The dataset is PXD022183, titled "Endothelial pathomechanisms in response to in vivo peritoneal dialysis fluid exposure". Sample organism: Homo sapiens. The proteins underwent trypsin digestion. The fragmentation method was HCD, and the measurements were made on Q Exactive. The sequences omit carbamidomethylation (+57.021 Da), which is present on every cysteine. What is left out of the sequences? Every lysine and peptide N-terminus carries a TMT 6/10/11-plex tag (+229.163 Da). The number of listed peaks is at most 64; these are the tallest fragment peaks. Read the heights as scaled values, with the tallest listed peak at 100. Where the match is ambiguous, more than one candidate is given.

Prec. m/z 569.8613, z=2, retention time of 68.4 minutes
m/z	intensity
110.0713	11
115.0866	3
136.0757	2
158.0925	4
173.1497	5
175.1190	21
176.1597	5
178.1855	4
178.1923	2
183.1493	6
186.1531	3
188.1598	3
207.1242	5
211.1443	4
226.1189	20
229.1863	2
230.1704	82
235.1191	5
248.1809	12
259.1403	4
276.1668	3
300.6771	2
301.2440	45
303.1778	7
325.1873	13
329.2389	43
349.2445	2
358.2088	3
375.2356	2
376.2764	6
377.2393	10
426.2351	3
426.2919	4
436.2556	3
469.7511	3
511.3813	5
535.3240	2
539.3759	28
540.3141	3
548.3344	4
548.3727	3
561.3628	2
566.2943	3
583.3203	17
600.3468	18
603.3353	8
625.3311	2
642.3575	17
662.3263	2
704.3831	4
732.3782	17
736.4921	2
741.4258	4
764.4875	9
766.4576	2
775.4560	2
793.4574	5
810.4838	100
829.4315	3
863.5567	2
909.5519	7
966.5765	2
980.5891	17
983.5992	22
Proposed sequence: VPIPQVTR
Est. probability: 0.99
Mods: only the fixed ones
Elemental formula: C49[13C]4H92N13[15N]O13
Theoretical neutral mass: 1137.7073 Da
Explained intensity: 68%
Backbone bonds with an ion: 6 of 7
From protein: Ribosome-recycling factor, mitochondrial (MRRF, Q96E11)
Location: 180-187
Taxon: Homo sapiens
Measured neutral mass: 1137.708 Da
Order taken from the database: P4-Q5
Fragment assignments:
110.0713	11	?
115.0866	3	?
136.0757	2	?
158.0925	4	y1-17
173.1497	5	?
175.1190	21	y1
176.1597	5	?
178.1855	4	?
178.1923	2	?
183.1493	6	internal-PI-28
186.1531	3	?
188.1598	3	?
207.1242	5	?
211.1443	4	internal-PI
226.1189	20	internal-PQ
229.1863	2	?
230.1704	82	cleaved tag
235.1191	5	?
248.1809	12	?
259.1403	4	y2-17
276.1668	3	y2
300.6771	2	y5^2+
301.2440	45	a1
303.1778	7	?
325.1873	13	internal-PQV
329.2389	43	b1
349.2445	2	?
358.2088	3	y3-17
375.2356	2	y3
376.2764	6	?
377.2393	10	?
426.2351	3	internal-PQVT
426.2919	4	b2
436.2556	3	internal-PIPQ
469.7511	3	?
511.3813	5	a3
535.3240	2	internal-PIPQV
539.3759	28	b3
540.3141	3	?
548.3344	4	?
548.3727	3	?
561.3628	2	?
566.2943	3	?
583.3203	17	y5-17
600.3468	18	y5
603.3353	8	?
625.3311	2	?
642.3575	17	?
662.3263	2	?
704.3831	4	?
732.3782	17	?
736.4921	2	a5
741.4258	4	?
764.4875	9	b5
766.4576	2	?
775.4560	2	?
793.4574	5	y7-17
810.4838	100	y7
829.4315	3	?
863.5567	2	b6
909.5519	7	?
966.5765	2	?
980.5891	17	?
983.5992	22	?